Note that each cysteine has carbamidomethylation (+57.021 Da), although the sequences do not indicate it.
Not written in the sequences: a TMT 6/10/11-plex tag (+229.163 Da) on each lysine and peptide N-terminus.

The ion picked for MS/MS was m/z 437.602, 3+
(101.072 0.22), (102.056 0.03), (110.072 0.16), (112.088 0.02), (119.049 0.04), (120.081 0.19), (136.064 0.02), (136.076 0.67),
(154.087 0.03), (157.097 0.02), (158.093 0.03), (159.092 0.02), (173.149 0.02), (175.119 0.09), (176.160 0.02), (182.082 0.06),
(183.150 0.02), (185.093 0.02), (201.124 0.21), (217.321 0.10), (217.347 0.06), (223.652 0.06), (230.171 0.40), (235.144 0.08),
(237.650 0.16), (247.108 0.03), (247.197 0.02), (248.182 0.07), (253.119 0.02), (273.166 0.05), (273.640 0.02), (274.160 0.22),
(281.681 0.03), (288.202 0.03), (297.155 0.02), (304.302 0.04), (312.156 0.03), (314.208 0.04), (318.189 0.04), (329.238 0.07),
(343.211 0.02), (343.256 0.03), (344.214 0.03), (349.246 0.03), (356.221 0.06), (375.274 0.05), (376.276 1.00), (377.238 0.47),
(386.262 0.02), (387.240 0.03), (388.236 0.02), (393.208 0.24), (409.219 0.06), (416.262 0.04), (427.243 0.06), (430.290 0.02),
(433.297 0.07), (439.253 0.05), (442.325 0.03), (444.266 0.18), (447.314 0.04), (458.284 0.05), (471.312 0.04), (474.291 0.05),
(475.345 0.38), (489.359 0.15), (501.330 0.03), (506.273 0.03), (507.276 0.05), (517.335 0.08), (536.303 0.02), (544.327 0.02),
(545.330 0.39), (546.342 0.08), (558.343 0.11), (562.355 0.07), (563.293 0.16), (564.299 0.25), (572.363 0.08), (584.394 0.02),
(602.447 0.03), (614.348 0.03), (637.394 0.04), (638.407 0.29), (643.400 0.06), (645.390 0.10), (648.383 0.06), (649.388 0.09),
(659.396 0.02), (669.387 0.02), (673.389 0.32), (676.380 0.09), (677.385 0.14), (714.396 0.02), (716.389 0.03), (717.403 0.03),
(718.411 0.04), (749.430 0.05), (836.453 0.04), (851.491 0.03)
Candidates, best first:
- FPAQYVK | very strong
Mods: only the fixed ones
Theoretical neutral mass: 1309.7800 Da
Matched intensity: 48%
Measured neutral mass: 1309.784 Da
Residues the ladder does not order: none
Ions assigned: 101.07 (Q immonium), 120.08 (F immonium), 136.08 (Y immonium), 230.17 (tag ion), 297.16 (internal PAQ), 349.25 (a1), 376.28 (y1), 377.24 (b1), 474.29 (b2), 475.35 (y2), 517.34 (a3), 545.33 (b3), 638.41 (y3), 645.39 (a4), 673.39 (b4), 836.45 (b5)

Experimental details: The sample was prepared from Rattus norvegicus. The study asks how gonadotropin-releasing hormone (GnRH) stimulation changes protein abundance and protein phosphorylation in the rat adenohypophysis, in relation to FSH synthesis and secretion. Male rats received a GnRH analog (gonadorelin) or served as negative controls, three pooled replicates per group. Samples were TMT-labelled, combined, fractionated by high-pH HPLC and analysed for the proteome and an IMAC-enriched phosphoproteome. Protease for the digest: trypsin. Acquired on Q Exactive HF with HCD.